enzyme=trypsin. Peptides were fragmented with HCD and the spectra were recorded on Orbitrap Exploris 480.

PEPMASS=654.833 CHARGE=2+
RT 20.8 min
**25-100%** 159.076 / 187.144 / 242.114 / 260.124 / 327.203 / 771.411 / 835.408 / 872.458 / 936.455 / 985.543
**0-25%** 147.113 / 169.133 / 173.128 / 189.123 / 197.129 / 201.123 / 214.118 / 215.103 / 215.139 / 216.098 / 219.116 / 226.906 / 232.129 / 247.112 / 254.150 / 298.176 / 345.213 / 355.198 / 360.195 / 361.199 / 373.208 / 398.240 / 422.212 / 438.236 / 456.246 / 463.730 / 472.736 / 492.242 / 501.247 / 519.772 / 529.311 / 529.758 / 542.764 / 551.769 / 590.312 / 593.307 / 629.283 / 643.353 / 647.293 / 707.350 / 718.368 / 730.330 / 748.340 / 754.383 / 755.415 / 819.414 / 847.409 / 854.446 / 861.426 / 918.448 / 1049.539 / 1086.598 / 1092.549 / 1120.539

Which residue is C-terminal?
A, alanine.

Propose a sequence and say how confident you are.
TGTLTQNRM[Oxidation]TVA
ID confidence: 99%
Alternative assignments: none

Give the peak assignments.
ion	m/z
b2	159.076
internal TV-CO	173.128
internal TL-CO	187.144
y2	189.123
internal TL-H2O	197.129
internal TV	201.123
internal TL	215.139
a3	232.129
b3-H2O	242.114
b3	260.124
a4	345.213
b4-H2O	355.198
b4	373.208
b5-H2O	456.246
b9-H2O++	501.247
y5-CH4SO	529.311
b10-H2O++	551.769
y5	593.307
y6-CH4SO	643.353
y6	707.350
y7-CH4SO	771.411
y7	835.408
b8-H2O	854.446
b8	872.458
y8-H2O	918.448
y8	936.455
y9-CH4SO	985.543
y9	1049.539
a10	1092.549
b10	1120.539

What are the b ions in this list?
b2, b3, b4, b8 and b10.

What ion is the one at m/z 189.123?
That's y2 at m/z 189.123, in other words the last 2 residues (VA), charge 1+.

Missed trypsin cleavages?
The sequence shows 1: after R8.

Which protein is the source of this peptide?
Sodium/potassium-transporting ATPase subunit alpha (A4LAB2), residues 383 to 394.